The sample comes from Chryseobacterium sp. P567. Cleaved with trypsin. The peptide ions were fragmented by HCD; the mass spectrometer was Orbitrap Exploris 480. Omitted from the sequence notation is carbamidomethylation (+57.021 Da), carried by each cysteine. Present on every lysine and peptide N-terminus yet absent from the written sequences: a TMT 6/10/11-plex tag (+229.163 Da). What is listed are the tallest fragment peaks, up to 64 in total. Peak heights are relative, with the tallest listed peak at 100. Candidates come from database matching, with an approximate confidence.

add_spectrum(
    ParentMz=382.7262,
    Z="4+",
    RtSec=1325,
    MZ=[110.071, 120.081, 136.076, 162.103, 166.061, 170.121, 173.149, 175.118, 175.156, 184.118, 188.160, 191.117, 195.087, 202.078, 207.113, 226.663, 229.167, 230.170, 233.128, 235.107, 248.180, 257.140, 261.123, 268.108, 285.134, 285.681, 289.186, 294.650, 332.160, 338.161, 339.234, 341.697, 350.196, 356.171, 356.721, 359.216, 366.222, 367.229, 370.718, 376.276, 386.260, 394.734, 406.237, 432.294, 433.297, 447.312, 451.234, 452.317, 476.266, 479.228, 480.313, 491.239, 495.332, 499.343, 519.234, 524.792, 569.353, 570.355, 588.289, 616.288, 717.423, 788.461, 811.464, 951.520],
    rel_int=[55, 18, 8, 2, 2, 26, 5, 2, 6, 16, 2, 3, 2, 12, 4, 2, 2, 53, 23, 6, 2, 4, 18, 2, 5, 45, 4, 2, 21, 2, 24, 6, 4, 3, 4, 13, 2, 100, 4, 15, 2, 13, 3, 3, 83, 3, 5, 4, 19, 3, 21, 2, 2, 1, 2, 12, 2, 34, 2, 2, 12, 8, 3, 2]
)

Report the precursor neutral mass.
Applying (m/z − 1.00728) × 4 yields 1526.876 Da.

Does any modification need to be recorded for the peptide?
Modifications to report: none.

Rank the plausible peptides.
HLPYAFHGK (0.99)

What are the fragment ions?
m/z 110.071: imm H
m/z 120.081: imm F
m/z 136.076: imm Y
m/z 184.118: b1++
m/z 195.087: internal HG
m/z 207.113: internal YA-CO
m/z 230.170: cleaved tag
m/z 233.128: internal PY-CO
m/z 235.107: internal YA
m/z 257.140: internal FH-CO
m/z 261.123: internal PY
m/z 285.134: internal FH
m/z 285.681: y3++
m/z 289.186: b3++
m/z 332.160: internal PYA
m/z 339.234: a1
m/z 350.196: y7+++
m/z 356.171: internal AFH
m/z 359.216: y4++
m/z 367.229: b1
m/z 370.718: b4++
m/z 376.276: y1
m/z 394.734: y5++
m/z 406.237: b5++
m/z 433.297: y2
m/z 452.317: a2
m/z 476.266: y6++
m/z 479.228: internal PYAF
m/z 480.313: b2
m/z 519.234: internal YAFH
m/z 524.792: y7++
m/z 570.355: y3
m/z 616.288: internal PYAFH
m/z 717.423: y4
m/z 788.461: y5
m/z 811.464: b5
m/z 951.520: y6

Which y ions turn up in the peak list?
y1, y2, y3, y4, y5, y6 and y7.

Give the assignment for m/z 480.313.
m/z 480.313 is assigned as b2, that is, the first 2 residues (HL), charge 1+.